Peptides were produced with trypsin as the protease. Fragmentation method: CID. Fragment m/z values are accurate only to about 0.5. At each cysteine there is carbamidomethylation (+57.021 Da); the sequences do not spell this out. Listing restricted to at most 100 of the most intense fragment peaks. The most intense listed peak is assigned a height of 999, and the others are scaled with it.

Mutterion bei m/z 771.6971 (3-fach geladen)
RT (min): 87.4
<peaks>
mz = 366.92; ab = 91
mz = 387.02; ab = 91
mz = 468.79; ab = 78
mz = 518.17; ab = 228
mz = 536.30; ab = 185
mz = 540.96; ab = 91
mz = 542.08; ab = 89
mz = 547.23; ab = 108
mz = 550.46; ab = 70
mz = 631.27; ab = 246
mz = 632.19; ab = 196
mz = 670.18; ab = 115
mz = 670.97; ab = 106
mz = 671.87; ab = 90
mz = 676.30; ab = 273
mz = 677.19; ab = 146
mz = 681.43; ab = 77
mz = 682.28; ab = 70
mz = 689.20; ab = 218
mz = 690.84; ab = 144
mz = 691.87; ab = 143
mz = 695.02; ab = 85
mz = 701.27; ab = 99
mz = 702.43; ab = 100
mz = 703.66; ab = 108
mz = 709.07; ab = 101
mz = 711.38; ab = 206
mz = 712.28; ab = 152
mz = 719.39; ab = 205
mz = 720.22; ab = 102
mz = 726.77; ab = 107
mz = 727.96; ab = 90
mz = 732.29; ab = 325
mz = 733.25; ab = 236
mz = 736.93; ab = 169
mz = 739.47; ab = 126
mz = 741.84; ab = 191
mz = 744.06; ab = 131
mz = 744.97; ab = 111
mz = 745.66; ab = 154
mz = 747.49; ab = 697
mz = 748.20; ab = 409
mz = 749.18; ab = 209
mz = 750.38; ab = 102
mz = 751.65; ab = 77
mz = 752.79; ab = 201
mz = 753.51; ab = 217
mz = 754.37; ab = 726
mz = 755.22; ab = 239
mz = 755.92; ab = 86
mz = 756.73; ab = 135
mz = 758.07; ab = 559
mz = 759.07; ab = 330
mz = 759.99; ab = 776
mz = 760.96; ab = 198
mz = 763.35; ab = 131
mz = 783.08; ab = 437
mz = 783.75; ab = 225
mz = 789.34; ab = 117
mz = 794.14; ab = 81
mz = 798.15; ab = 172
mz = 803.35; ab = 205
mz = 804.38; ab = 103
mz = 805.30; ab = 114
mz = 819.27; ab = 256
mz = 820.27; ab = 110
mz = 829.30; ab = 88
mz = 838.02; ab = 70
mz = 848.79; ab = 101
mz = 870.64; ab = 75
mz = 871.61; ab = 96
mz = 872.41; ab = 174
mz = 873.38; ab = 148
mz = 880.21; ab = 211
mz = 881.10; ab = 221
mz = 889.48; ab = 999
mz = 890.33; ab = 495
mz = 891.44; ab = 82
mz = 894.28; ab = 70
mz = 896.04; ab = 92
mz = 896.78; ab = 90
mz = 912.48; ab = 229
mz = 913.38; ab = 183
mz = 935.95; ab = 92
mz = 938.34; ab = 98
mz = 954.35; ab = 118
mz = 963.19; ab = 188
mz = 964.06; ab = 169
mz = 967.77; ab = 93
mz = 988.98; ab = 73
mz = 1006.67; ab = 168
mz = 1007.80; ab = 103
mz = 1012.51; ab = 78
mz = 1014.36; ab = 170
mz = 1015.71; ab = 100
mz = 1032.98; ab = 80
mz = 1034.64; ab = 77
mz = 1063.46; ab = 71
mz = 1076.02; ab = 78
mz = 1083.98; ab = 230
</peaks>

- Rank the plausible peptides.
  GLMSFPDAGPTSTDFIEDWVK
Conf.: secure, 99%
Lower-ranked matches: none

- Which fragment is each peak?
  y7++: 468.79
b5-H2O+: 518.17
b5+: 536.30
y4+: 547.23
y5+: 676.30
y5+ isotope: 677.19
b14++: 689.20
y12++: 719.39
y13++: 747.49
y14++: 783.08
y6+: 789.34
b8+ or b16++: 819.27
y16++: 889.48
y18++: 1006.67
b20++: 1083.98

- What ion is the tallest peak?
  Ion y16++ is the peak at m/z 889.48: the last 16 residues (PDAGPTSTDFIEDWVK), charge 2+.

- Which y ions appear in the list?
  y4, y5, y6, y7, y12, y13, y14, y16 and y18.

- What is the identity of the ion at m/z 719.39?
  You are looking at y12++ at m/z 719.39, which corresponds to the last 12 residues (PTSTDFIEDWVK), charge 2+.

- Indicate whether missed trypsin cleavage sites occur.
  There are none.